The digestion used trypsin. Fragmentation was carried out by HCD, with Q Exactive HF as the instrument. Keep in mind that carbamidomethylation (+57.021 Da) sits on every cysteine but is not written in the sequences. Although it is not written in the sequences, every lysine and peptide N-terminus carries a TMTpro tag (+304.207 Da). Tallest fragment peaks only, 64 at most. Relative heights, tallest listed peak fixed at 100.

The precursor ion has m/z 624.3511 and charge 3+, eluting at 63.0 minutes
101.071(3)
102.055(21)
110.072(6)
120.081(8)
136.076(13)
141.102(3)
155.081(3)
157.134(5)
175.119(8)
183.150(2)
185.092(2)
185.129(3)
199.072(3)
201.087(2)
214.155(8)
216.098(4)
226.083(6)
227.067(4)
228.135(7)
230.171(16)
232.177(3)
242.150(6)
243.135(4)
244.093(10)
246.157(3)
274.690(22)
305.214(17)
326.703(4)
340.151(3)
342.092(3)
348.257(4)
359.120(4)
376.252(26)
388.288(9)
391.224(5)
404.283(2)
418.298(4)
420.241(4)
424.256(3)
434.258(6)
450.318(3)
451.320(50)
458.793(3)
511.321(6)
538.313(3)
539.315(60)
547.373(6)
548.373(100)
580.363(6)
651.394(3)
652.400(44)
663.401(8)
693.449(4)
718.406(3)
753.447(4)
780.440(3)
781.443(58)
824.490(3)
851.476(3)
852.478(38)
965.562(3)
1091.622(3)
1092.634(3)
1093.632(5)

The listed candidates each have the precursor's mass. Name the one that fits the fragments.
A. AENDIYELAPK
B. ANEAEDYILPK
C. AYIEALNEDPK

Candidate C, AYIEALNEDPK.

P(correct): 99%
What each peak is:
- imm E, 102.055
- imm Y, 136.076
- internal AL-CO, 157.134
- internal AL, 185.129
- internal EA, 201.087
- internal NE-CO, 216.098
- internal NE-H2O, 226.083
- internal LN, 228.135
- internal IE, 243.135
- internal NE, 244.093
- y2²⁺, 274.690
- whole tag, 305.214
- a1, 348.257
- internal NED, 359.120
- b1, 376.252
- y1, 451.320
- a2, 511.321
- b2, 539.315
- y2, 548.373
- b3, 652.400
- y3, 663.401
- a4, 753.447
- b4, 781.443
- a5, 824.490
- b5, 852.478
- b6, 965.562